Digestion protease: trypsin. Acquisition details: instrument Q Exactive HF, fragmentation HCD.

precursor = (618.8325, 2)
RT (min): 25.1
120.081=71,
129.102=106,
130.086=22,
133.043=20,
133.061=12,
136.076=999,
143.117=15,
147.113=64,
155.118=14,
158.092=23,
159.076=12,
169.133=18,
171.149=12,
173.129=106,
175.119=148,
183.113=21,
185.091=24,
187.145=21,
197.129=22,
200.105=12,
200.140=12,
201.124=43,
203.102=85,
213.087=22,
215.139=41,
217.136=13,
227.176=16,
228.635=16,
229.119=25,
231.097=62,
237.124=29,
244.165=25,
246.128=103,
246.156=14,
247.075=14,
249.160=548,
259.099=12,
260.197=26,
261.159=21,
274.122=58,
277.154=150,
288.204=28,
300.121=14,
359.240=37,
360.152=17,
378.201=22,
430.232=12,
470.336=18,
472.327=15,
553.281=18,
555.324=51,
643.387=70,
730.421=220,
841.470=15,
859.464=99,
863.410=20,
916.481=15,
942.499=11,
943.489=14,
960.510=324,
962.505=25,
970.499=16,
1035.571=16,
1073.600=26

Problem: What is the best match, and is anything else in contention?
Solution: YLTESGNLAIR (99%)

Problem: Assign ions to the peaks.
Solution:
| m/z | ion |
|---|---|
| 175.119 | y1 |
| 288.204 | y2 |
| 359.240 | y3 |
| 472.327 | y4 |
| 643.387 | y6 |
| 730.421 | y7 |
| 859.464 | y8 |
| 430.232 | y8++ |
| 960.510 | y9 |
| 1073.600 | y10 |
| 277.154 | b2 |
| 378.201 | b3 |
| 158.092 | y1-NH3 |
| 942.499 | y9-H2O |
| 943.489 | y9-NH3 |
| 249.160 | a2 |
| 187.145 | int LT-CO |
| 197.129 | int LT-H2O |
| 203.102 | int TE-CO |
| 213.087 | int TE-H2O |
| 215.139 | int LT |
| 231.097 | int TE |
| 136.076 | immonium Y |